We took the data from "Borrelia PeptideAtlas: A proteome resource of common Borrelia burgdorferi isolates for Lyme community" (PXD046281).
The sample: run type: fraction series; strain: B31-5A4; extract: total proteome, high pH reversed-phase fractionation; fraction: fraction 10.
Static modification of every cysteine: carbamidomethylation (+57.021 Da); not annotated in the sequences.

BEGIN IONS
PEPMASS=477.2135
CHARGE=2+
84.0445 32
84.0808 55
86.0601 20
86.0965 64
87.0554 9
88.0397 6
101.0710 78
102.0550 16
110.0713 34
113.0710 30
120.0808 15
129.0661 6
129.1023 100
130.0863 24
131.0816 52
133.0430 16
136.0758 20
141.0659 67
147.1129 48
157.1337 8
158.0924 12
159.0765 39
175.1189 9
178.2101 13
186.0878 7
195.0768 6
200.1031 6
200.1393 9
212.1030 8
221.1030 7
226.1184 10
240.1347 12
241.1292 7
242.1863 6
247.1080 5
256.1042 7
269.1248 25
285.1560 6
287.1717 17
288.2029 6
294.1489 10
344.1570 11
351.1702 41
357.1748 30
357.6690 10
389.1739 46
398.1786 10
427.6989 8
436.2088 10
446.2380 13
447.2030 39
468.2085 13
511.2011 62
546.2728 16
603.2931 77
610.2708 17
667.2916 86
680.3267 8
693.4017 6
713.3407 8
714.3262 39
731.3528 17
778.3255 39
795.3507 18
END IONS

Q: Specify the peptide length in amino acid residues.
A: 9 amino acid residues.

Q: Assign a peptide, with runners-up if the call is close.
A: GTQGVCGM[+15.9949]K
Estimated probability: 99%

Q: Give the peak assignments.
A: 147.1129: y1; 294.1489: y2; 351.1702: y3; 511.2011: y4; 256.1042: y4²⁺; 610.2708: y5; 667.2916: y6; 795.3507: y7; 398.1786: y7²⁺; 159.0765: b2; 344.1570: b4; 129.1023: y1-H2O; 130.0863: y1-NH3; 287.1717: y3-CH4SO; 447.2030: y4-CH4SO; 546.2728: y5-CH4SO; 603.2931: y6-CH4SO; 731.3528: y7-CH4SO; 778.3255: y7-NH3; 141.0659: b2-H2O; 269.1248: b3-H2O; 131.0816: a2; 468.2085: prec-H2O²⁺; 285.1560: int(QGV); 84.0445: imm(Q-NH3); 84.0808: imm(K-NH3); 101.0710: imm(Q); 133.0430: imm(C(cam))

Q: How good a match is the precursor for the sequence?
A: Taking 477.2126 as the calculated m/z, the error equals +1.9 ppm.